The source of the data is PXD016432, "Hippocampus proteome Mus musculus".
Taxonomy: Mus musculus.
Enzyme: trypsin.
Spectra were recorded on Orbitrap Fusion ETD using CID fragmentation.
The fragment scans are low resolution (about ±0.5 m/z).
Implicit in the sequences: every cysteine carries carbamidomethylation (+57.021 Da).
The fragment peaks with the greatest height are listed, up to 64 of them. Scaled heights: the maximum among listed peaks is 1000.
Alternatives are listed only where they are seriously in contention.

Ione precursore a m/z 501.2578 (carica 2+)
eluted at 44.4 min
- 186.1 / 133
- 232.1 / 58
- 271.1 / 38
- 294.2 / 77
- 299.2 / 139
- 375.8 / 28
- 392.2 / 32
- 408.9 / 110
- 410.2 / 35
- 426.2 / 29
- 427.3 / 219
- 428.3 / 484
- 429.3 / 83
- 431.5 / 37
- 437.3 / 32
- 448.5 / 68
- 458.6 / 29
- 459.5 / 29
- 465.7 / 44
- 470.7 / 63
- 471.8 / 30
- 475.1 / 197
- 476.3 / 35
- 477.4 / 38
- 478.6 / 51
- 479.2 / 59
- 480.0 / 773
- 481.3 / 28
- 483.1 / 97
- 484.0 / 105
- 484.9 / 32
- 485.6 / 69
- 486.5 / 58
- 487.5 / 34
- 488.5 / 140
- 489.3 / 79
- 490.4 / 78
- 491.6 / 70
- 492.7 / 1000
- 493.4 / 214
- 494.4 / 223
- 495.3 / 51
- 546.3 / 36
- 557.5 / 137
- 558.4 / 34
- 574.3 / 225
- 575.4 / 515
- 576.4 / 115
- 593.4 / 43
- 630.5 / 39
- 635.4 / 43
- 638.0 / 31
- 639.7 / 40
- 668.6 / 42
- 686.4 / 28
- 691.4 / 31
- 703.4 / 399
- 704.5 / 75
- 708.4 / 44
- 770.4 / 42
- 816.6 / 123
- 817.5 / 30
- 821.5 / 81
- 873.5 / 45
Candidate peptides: {"(+43.01)-HDIIGEFK": 0.55}
Assignments:
- y2+, 294.2
- y4+, 480.0
- y5+, 593.4
- y7+, 821.5
- b3+, 408.9
- b6+, 708.4
- b7++, 428.3